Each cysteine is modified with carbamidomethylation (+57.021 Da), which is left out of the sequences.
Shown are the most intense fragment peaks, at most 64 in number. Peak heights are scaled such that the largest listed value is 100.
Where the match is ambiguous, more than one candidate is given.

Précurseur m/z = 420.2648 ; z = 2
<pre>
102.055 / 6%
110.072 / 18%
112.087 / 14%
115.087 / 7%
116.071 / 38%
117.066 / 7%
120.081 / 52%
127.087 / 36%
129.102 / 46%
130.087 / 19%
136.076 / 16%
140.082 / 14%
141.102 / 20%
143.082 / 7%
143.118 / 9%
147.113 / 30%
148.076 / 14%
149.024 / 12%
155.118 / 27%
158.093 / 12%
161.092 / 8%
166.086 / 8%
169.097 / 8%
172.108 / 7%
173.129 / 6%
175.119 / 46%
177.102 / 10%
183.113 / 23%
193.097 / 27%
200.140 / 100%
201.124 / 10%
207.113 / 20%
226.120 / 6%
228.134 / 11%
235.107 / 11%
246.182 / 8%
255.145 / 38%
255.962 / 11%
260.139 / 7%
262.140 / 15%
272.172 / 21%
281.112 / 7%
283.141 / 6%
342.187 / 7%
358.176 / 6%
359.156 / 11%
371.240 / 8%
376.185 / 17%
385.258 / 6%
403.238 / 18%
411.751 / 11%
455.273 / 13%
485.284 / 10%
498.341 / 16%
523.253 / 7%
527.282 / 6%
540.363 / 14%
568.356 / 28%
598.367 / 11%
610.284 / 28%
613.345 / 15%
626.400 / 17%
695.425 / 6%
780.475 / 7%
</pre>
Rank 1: VAAGRLPR
Match confidence: more likely than not, 75%
Precursor neutral mass: 838.515 Da
Ions assigned:
175.119  y1
255.145  y2-17
568.356  b6
272.172  y2
112.087  imm. R-17
540.363  a6
455.273  b5
158.093  y1-17
411.751  prec-17^2
143.118  a2
385.258  y3

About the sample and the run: The origin of the sample is Homo sapiens. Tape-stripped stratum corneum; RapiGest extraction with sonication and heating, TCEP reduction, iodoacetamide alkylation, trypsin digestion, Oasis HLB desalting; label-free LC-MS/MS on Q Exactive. The proteins underwent trypsin digestion. Peptides were fragmented with HCD and the spectra were recorded on Q Exactive.